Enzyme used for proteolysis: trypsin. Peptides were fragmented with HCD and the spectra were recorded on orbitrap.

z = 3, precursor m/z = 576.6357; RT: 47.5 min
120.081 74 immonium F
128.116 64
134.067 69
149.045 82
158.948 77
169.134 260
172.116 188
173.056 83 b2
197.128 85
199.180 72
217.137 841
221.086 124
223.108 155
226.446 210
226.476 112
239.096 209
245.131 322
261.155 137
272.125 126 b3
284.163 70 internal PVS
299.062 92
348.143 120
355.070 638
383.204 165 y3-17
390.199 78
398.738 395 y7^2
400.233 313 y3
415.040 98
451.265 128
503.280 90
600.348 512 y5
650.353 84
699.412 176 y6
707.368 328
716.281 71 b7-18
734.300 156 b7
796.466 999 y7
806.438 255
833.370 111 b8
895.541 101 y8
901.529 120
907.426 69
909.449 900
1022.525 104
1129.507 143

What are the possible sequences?
DGVFADEVVPVSIPQR
Chance of being right: 99%